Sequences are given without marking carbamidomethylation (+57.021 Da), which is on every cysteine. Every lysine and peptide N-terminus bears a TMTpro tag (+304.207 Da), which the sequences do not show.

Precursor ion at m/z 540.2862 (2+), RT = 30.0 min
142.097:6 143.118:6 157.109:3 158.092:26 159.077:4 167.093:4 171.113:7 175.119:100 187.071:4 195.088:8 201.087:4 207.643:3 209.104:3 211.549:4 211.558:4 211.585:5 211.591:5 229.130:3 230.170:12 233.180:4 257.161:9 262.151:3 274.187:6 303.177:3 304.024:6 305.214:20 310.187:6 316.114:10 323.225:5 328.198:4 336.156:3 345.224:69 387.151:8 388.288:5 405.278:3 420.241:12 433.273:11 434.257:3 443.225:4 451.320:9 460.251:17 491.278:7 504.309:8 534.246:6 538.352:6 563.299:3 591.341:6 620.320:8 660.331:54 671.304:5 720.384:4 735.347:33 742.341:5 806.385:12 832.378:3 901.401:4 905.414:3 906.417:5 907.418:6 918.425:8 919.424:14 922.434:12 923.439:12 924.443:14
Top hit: DAEDAVR
Certainty: near certain, 99%
Other contenders: nothing close
Modified residues: only the fixed ones
Precursor mass error: -0.1 ppm
Matched intensity: 64%
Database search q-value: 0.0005
Precursor neutral mass: 1078.558 Da
Labelled peaks:
142.097 6 unknown
143.118 6 internal AV-28
157.109 3 y1-18
158.092 26 y1-17
159.077 4 internal DA-28
167.093 4 unknown
171.113 7 internal AV
175.119 100 y1
187.071 4 internal DA
195.088 8 unknown
201.087 4 internal AE
207.643 3 unknown
209.104 3 unknown
211.549 4 unknown
211.558 4 unknown
211.585 5 unknown
211.591 5 unknown
229.130 3 unknown
230.170 12 unknown
233.180 4 unknown
257.161 9 y2-17
262.151 3 unknown
274.187 6 y2
303.177 3 unknown
304.024 6 unknown
305.214 20 cleaved tag
310.187 6 unknown
316.114 10 internal AED
323.225 5 unknown
328.198 4 y3-17
336.156 3 unknown
345.224 69 y3
387.151 8 internal AEDA
388.288 5 unknown
405.278 3 unknown
420.241 12 b1
433.273 11 unknown
434.257 3 unknown
443.225 4 y4-17
451.320 9 unknown
460.251 17 y4
491.278 7 b2
504.309 8 unknown
534.246 6 unknown
538.352 6 unknown
563.299 3 unknown
591.341 6 unknown
620.320 8 b3
660.331 54 y6
671.304 5 unknown
720.384 4 unknown
735.347 33 b4
742.341 5 unknown
806.385 12 b5
832.378 3 unknown
901.401 4 unknown
905.414 3 unknown
906.417 5 unknown
907.418 6 unknown
918.425 8 unknown
919.424 14 unknown
922.434 12 unknown
923.439 12 unknown
924.443 14 unknown

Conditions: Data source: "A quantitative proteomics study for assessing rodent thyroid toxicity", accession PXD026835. In terms of species, the sample is from Rattus norvegicus. Sample conditions: strain: Wistar (RjHan:WI), male; material: liver; fraction: 2. Protease used: trypsin. The spectra come from Q Exactive HF, and fragmentation was by HCD.